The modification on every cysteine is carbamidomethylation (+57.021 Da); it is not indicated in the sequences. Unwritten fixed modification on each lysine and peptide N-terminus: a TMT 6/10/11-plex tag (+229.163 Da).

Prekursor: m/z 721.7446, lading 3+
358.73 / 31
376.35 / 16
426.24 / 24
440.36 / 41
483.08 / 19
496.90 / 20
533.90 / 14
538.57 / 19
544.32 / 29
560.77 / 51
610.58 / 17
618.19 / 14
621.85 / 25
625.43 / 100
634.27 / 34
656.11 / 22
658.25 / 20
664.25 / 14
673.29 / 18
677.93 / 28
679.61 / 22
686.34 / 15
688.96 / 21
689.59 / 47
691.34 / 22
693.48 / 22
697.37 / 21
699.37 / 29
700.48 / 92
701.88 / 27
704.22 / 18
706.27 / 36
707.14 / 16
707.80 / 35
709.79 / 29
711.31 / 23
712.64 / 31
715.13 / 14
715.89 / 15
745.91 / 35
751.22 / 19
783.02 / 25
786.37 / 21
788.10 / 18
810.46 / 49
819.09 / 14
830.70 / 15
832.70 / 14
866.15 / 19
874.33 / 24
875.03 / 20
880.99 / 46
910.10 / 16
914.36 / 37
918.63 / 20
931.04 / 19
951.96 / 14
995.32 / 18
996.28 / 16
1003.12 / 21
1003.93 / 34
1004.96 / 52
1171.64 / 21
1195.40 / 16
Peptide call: KEYLQEQLEQLQR (prob. 0.99)
Molecular formula: C90[13C]8H161N23[15N]2O29
Theoretical neutral mass: 2162.2101 Da
Explained intensity: 33%
Cleavages seen: 10 of 12
Protein: NF-kappa-B essential modulator (Ikbkg, O88522)
Position in protein: 319-331
Observed mass: 2162.212 Da
Order taken from the database: K1-E2, Q10-L11
Marked peaks:
544.32	y4
673.29	y5
786.37	y6
914.36	y7
1171.64	y9
358.73	b2(2+)
440.36	b3(2+)
496.90	b4(2+)
560.77	b5(2+)
625.43	b6(2+)
689.59	b7(2+)
745.91	b8(2+)
810.46	b9(2+)
931.04	b11(2+)
995.32	b12(2+)
699.37	b2-NH3

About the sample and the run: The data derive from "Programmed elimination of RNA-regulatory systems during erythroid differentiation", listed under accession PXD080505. Species listed for the study: Homo sapiens and Mus musculus. The sample: material: sorted blood reticulocytes; method: TMT multiplexed, SPS-MS3 with FAIMS; fraction: BPRP fraction 01. Cleavage enzyme: trypsin. The fragmentation method was CID. Fragments were measured at unit resolution, so match them within 0.5 m/z.